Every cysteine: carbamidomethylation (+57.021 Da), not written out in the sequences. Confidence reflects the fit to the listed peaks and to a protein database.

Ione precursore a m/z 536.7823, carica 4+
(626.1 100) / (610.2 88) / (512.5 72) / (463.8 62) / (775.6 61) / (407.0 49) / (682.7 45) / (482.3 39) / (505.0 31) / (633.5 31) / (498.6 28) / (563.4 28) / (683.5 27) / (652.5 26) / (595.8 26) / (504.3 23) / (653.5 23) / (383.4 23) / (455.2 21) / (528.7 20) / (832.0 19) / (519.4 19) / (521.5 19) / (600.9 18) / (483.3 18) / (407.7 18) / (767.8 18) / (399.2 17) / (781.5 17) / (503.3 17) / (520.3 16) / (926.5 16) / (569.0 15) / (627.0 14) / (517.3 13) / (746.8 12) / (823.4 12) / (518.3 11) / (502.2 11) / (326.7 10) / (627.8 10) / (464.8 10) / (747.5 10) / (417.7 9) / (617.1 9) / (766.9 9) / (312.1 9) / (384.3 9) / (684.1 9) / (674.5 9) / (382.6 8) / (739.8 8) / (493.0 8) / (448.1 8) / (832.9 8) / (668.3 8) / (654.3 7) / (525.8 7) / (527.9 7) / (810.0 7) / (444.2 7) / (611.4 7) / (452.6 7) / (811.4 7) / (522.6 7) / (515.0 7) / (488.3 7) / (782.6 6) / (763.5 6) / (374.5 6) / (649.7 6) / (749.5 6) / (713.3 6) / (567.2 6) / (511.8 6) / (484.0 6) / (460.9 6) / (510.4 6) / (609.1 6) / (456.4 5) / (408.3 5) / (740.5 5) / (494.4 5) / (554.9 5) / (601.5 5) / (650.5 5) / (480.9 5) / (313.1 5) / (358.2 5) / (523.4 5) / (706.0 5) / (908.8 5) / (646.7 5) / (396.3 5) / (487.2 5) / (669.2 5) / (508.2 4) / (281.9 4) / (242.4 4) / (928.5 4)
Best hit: PSRTPEEEPLNLEGLVAHR [99%]
Calculated monoisotopic mass: 2143.1022 Da
Share of listed intensity explained: 46%
Organism: Mus musculus
Termini: one end was not made by the enzyme
Fragment annotation:
m/z 312.1: y2
m/z 383.4: y3
m/z 407.0: y11+++
m/z 463.8: b8++
m/z 482.3: y4
m/z 505.0: y9++
m/z 512.5: b9++
m/z 569.0: b10++
m/z 610.2: y11++
m/z 626.1: b11++
m/z 652.5: y6
m/z 668.3: b6
m/z 674.5: y12++
m/z 682.7: b12++
m/z 775.6: b14++
m/z 781.5: y7
m/z 782.6: y7 iso1
m/z 832.0: b15++
m/z 926.5: b8

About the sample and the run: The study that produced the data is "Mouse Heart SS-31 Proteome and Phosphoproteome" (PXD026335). The sample derives from Mus musculus. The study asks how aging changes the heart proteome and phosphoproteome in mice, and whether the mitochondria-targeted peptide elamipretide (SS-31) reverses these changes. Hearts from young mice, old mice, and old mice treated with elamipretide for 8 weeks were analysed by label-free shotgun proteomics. The sample was digested using trypsin. The peptide ions were fragmented by CID. Fragment m/z values are accurate only to about 0.5.